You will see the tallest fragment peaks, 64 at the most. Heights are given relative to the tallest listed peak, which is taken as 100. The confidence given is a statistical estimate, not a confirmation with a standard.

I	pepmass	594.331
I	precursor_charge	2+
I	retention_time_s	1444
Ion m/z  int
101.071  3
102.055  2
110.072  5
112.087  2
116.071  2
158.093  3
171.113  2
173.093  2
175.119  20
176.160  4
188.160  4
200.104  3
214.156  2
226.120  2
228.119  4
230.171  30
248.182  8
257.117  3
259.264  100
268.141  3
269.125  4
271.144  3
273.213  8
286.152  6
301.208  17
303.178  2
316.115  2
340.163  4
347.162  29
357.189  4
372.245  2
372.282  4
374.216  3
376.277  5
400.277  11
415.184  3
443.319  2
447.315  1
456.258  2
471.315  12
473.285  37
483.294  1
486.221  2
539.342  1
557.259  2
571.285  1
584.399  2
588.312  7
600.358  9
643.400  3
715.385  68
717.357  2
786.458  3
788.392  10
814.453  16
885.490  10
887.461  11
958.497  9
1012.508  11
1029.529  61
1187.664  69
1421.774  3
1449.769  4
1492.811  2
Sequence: (+229.16)-AVAEDVAQR (confident, 99%)
Modifications: a TMT 6/10/11-plex tag on the N-terminus
Elemental formula: C47[13C]4H87N14[15N]O17
Intensity explained: 57%
Bonds covered: 8 of 8
Precursor neutral mass: 1186.647 Da
Stretches of unproven order: none
Peak labels: 101.071 -> imm(Q), 102.055 -> imm(E), 112.087 -> imm(R-NH3), 158.093 -> y1-NH3+, 175.119 -> y1+, 230.171 -> intact tag, 273.213 -> a1+, 286.152 -> y2-NH3+, 301.208 -> b1+, 303.178 -> y2+, 316.115 -> int AED, 357.189 -> y3-NH3+, 372.282 -> a2+, 374.216 -> y3+, 400.277 -> b2+, 415.184 -> int VAED, 443.319 -> a3+, 456.258 -> y4-NH3+, 471.315 -> b3+, 473.285 -> y4+, 571.285 -> y5-NH3+, 588.312 -> y5+, 600.358 -> b4+, 715.385 -> b5+, 717.357 -> y6+, 786.458 -> a6+, 788.392 -> y7+, 814.453 -> b6+, 885.490 -> b7+, 887.461 -> y8+, 1187.664 -> prec+

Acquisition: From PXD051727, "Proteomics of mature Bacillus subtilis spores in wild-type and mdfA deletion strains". The sample material stems from Bacillus subtilis PY79. The proteins had been digested by trypsin. The peptides were measured on Orbitrap Fusion.